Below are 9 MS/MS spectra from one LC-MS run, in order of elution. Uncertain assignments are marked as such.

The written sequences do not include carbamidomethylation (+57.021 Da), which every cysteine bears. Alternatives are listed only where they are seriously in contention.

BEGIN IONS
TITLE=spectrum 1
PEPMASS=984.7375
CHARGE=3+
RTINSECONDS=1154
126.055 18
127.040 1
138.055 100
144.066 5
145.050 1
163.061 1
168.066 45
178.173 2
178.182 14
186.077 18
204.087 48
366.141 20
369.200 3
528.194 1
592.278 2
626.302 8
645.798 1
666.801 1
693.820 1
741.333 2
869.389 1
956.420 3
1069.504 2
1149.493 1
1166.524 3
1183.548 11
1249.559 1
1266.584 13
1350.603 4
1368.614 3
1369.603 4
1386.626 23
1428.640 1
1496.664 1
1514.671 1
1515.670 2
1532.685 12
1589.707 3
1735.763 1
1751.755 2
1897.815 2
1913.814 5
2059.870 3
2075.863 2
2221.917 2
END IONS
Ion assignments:
ion	m/z
HexNAc fragment oxonium	138.055
HexNAc fragment oxonium	144.066
HexNAc-2H2O oxonium	168.066
HexNAc-H2O oxonium	186.077
HexNAc oxonium	204.087
HexHexNAc oxonium	366.141
y3	369.200
Hex2HexNAc oxonium	528.194
Y0²⁺	592.278
y5	626.302
Y1²⁺	693.820
y6	741.333
y7	869.389
y8	956.420
y9	1069.504
Y0	1183.548
Y1	1386.626
Y1+Fuc	1532.685
Y2	1589.707
Y2+Fuc	1735.763
Y3	1751.755
Y4	1913.814
Y5	2075.863
Candidate: N(+1768.64)LSQDQEHGR, probability 90%

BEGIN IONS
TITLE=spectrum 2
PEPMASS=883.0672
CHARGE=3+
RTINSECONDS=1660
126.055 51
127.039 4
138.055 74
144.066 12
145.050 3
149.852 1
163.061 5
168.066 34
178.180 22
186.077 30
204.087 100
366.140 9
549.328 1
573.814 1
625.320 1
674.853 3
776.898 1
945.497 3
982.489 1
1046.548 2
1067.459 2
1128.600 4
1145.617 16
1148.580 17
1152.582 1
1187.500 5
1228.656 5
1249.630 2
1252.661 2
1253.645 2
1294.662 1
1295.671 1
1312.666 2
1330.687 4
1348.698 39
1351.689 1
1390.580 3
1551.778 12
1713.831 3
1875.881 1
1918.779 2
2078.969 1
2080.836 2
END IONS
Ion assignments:
ion	m/z
HexNAc fragment oxonium	138.055
HexNAc fragment oxonium	144.066
HexNAc-2H2O oxonium	168.066
HexNAc-H2O oxonium	186.077
HexNAc oxonium	204.087
HexHexNAc oxonium	366.140
y5	549.328
Y1²⁺	674.853
b10-NH3	982.489
y10	1046.548
Y0	1145.617
Y1	1348.698
Y2	1551.778
Y3	1713.831
Y4	1875.881
Candidate: VPGN(+1501.56)QTSTTLK, probability 90%

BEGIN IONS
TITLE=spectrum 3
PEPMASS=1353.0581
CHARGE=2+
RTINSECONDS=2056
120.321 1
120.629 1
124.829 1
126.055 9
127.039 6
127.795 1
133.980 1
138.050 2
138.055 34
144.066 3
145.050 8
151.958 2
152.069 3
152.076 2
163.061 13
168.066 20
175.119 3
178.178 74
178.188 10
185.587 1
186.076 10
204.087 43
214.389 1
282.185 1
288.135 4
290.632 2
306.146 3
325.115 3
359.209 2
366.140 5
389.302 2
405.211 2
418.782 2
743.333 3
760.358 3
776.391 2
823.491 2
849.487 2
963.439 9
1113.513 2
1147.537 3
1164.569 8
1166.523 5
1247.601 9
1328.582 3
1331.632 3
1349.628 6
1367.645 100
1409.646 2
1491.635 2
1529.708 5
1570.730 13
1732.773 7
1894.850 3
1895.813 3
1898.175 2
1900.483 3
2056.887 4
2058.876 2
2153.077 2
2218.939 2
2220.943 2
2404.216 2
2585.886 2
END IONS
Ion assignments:
ion	m/z
HexNAc fragment oxonium	138.055
HexNAc fragment oxonium	144.066
HexNAc-2H2O oxonium	168.066
y1	175.119
HexNAc-H2O oxonium	186.076
HexNAc oxonium	204.087
b3-H2O	288.135
b3	306.146
HexHexNAc oxonium	366.140
b4	405.211
b8-NH3	743.333
b8	760.358
Y0	1164.569
Y1	1367.645
Y2	1570.730
Y3	1732.773
Y4	1894.850
Y5	2056.887
Candidate: FGTVPN(+1540.53)GSTER, probability 90%

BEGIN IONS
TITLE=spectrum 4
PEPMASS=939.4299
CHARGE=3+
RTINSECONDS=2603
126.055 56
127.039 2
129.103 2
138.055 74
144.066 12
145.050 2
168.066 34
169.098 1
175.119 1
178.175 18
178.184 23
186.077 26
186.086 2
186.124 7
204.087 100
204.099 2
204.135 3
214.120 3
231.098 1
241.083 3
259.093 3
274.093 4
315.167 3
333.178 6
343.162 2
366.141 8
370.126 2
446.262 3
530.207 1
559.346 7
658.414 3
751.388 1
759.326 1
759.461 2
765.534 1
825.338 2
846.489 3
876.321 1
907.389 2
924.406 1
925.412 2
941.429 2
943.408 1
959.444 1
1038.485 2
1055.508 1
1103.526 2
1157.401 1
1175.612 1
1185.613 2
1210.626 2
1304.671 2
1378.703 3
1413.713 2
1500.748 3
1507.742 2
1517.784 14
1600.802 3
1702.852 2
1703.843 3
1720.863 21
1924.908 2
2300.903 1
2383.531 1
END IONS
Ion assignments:
ion	m/z
y1-H2O	129.103
HexNAc fragment oxonium	138.055
HexNAc fragment oxonium	144.066
HexNAc-2H2O oxonium	168.066
HexNAc-H2O oxonium	186.077
a2	186.124
HexNAc oxonium	204.087
y2	204.135
b2	214.120
int. ET	231.098
a3	315.167
y3	333.178
b3	343.162
HexHexNAc oxonium	366.141
y4	446.262
y5	559.346
y6	658.414
b7	759.326
y7	759.461
y8	846.489
b9-H2O	941.429
b9	959.444
b10-NH3	1055.508
b11	1185.613
y12	1304.671
Y0	1517.784
Y1	1720.863
Candidate: NVETNNSTVLIEGK and an N-glycan of composition HexNAc4Hex3 (+1298.476 Da), position not fixed by the fragments, probability 90%

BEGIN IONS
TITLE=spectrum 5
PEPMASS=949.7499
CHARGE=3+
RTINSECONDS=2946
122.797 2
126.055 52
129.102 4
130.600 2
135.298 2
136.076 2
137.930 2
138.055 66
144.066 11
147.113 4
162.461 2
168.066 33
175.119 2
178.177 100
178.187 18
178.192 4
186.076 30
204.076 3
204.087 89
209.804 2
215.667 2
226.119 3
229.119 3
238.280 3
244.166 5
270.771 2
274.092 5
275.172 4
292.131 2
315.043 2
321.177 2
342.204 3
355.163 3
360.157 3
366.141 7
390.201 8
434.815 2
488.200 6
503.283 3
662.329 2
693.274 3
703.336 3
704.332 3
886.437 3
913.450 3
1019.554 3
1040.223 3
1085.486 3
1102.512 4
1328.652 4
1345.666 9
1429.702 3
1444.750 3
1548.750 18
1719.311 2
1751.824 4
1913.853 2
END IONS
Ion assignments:
ion	m/z
y1-H2O	129.102
HexNAc fragment oxonium	138.055
HexNAc fragment oxonium	144.066
y1	147.113
HexNAc-2H2O oxonium	168.066
HexNAc-H2O oxonium	186.076
HexNAc oxonium	204.087
b2	229.119
y2	244.166
b3	342.204
HexHexNAc oxonium	366.141
b8	886.437
b10-NH3	1085.486
b10	1102.512
Y0	1345.666
Y1	1548.750
Y2	1751.824
Candidate: VELVAMN(+1501.56)ETDPK, probability 90%

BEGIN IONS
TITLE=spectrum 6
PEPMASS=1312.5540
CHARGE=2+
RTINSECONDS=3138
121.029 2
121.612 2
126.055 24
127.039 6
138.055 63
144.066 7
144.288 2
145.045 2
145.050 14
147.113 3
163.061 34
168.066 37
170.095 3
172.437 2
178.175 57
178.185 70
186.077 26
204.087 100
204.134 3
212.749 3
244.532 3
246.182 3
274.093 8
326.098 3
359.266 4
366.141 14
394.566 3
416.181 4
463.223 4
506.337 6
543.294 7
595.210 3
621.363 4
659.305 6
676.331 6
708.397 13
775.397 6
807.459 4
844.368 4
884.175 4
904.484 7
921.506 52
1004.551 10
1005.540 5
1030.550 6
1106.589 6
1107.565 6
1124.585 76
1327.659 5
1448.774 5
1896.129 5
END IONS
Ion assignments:
ion	m/z
HexNAc fragment oxonium	138.055
HexNAc fragment oxonium	144.066
y1	147.113
HexNAc-2H2O oxonium	168.066
HexNAc-H2O oxonium	186.077
HexNAc oxonium	204.087
y2	246.182
y3	359.266
HexHexNAc oxonium	366.141
b4	416.181
int. SDFL	463.223
y4	506.337
y5	621.363
b6-NH3	659.305
b6	676.331
y6	708.397
b7	775.397
y7	807.459
Y0	921.506
Y1	1124.585
Y2	1327.659
Candidate: N(+1702.58)VSDFLVK, probability 90%

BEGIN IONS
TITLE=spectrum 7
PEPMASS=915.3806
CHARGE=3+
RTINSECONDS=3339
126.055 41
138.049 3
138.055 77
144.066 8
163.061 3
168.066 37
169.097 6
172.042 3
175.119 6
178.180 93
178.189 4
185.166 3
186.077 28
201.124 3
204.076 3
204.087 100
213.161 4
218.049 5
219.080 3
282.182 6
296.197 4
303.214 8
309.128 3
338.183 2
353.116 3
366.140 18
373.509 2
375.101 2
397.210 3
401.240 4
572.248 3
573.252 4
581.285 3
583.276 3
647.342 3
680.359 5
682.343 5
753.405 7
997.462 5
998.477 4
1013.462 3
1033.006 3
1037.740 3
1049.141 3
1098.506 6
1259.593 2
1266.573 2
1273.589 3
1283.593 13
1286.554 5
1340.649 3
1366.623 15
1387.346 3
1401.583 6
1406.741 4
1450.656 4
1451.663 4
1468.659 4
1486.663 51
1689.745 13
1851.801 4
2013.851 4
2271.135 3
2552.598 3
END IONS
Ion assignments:
ion	m/z
HexNAc fragment oxonium	138.055
HexNAc fragment oxonium	144.066
HexNAc-2H2O oxonium	168.066
y1	175.119
HexNAc-H2O oxonium	186.077
HexNAc oxonium	204.087
y2	338.183
HexHexNAc oxonium	366.140
y4	581.285
y5	680.359
y8	997.462
y9	1098.506
Y0	1283.593
Y1	1486.663
Y2	1689.745
Y3	1851.801
Y4	2013.851
Candidate: N(+1460.53)ATGMEVGWYR, probability 90%

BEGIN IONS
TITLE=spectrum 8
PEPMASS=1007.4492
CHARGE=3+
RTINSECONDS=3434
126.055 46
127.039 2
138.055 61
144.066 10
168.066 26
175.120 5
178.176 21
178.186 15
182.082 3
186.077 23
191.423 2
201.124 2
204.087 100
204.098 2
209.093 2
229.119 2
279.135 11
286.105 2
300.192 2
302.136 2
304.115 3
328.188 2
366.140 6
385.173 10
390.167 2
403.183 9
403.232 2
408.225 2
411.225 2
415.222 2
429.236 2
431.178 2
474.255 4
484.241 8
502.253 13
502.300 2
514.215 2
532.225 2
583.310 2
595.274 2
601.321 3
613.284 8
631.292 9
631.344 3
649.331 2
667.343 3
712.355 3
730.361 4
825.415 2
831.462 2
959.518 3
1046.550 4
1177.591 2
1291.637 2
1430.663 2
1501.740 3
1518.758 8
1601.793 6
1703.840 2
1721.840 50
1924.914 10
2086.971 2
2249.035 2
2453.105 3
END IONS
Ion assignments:
ion	m/z
HexNAc fragment oxonium	138.055
HexNAc fragment oxonium	144.066
HexNAc-2H2O oxonium	168.066
y1	175.120
HexNAc-H2O oxonium	186.077
int. SI	201.124
HexNAc oxonium	204.087
int. EV	229.119
int. VLD	328.188
HexHexNAc oxonium	366.140
y3	403.232
int. SIEV	429.236
y4	502.300
y5	631.344
y7	831.462
y8	959.518
y9	1046.550
y10	1177.591
y11	1291.637
Y0	1518.758
Y1	1721.840
Y2	1924.914
Y3	2086.971
Y4	2249.035
Candidate: VQN(+1501.56)MSQSIEVLDR, probability 90%

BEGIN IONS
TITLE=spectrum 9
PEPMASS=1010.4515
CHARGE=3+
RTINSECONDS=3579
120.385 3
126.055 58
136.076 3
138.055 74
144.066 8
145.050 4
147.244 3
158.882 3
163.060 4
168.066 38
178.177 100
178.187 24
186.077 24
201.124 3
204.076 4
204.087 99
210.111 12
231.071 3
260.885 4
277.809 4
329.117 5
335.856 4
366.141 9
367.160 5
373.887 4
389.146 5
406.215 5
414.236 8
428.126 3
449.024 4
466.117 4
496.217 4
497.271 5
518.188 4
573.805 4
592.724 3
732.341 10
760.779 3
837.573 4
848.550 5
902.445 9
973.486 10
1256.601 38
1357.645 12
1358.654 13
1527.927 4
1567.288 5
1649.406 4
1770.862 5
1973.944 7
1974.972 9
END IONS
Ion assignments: none
Candidate: no reliable match

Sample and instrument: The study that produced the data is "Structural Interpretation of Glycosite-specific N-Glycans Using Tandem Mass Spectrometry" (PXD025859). Sample details: organism: Mus musculus; material: brain; treatment: fucosidase. Protease: trypsin. Acquisition: HCD on Orbitrap Fusion Lumos.